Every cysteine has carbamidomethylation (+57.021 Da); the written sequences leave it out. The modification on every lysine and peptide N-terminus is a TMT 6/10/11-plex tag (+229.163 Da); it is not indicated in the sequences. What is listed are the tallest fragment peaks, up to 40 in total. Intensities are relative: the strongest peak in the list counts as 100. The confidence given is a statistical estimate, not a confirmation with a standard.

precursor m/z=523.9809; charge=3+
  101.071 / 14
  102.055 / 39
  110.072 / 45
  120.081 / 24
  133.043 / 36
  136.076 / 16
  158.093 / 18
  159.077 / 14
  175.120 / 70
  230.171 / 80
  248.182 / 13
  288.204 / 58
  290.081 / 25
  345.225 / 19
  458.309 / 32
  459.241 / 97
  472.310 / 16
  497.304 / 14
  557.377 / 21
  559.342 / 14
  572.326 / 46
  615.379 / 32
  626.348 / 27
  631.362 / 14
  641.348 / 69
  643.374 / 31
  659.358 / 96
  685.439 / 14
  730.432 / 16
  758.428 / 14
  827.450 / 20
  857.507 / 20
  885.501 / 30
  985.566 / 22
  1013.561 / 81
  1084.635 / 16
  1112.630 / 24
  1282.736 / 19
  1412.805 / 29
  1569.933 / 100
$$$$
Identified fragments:
175.120	y1
288.204	y2
345.225	y3
458.309	y4
557.377	y5
685.439	y6
643.374	b3
885.501	b5
1013.561	b6
1112.630	b7
1282.736	b9
158.093	y1-NH3
497.304	b2-NH3
626.348	b3-NH3
615.379	a3
857.507	a5
985.566	a6
1084.635	a7
1569.933	p
101.071	Q immonium
102.055	E immonium
230.171	whole tag
Best candidate: RQELEQVLGIR (confident)
PTMs: only the fixed ones | Molecular formula: C65[13C]4H121N20[15N]O20 | Precursor error: +0.5 ppm | Matched intensity: 56% | Protein match: SWI/SNF-related matrix-associated actin-dependent regulator of chromatin subfamily D member 2 (SMARCD2, Q92925) | Species: Homo sapiens | Precursor neutral mass: 1568.921 Da | Residues the ladder does not order: R1-E3, L4-E5

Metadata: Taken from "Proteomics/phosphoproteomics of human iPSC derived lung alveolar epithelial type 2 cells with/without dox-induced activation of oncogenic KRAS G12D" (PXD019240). The biological source of the sample is Homo sapiens. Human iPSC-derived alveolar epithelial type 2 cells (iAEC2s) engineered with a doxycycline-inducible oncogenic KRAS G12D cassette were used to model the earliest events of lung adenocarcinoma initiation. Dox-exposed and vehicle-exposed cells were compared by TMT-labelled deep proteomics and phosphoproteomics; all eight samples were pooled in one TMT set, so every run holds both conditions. Sample conditions: strain: iPSC line with NKX2-1 GFP and SFTPC tdTomato reporters; material: iPSC-derived alveolar epithelial type 2 cells; genotype: doxycycline-inducible KRAS G12D in AAVS1; extract: whole proteome; tmt mix: doxycycline vs vehicle. Cleaved with trypsin. Source instrument: Q Exactive HF-X. Fragment peaks have been charge-reduced to 1+ wherever their charge could be determined.